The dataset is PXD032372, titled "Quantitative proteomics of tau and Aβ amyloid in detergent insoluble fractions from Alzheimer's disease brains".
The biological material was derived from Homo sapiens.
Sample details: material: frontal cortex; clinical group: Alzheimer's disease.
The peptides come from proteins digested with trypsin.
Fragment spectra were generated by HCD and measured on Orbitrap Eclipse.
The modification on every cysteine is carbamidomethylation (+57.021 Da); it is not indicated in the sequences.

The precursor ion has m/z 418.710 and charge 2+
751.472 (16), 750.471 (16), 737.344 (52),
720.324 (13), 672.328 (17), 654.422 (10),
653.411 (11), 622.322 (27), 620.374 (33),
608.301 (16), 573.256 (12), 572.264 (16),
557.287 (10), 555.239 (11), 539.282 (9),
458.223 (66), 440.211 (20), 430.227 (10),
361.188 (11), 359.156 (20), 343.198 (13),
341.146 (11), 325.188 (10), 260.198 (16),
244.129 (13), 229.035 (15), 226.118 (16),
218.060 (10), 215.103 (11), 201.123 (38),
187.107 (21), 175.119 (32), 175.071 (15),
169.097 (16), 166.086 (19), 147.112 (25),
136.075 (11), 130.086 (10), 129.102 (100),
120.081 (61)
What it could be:
1) VDDKVNF (confidence 95%)
Mods: none
Intensity explained: 42%
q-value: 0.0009
From protein: Ubiquitin carboxyl-terminal hydrolase isozyme L1 (UCHL1, P09936)
Precursor neutral mass: 835.405 Da
Cleavage: one end was not made by the enzyme
Residues whose order the peaks leave open: D3-K4
Annotated peaks: y1 at 166.086, y5 at 622.322, y6 at 737.344, b2 at 215.103, b4 at 458.223, b5 at 557.287, y3-H2O at 361.188, y6-NH3 at 720.324, b4-H2O at 440.211, b5-H2O at 539.282, a2 at 187.107, a4 at 430.227, DKV internal at 343.198, DDK internal at 359.156, immonium F at 120.081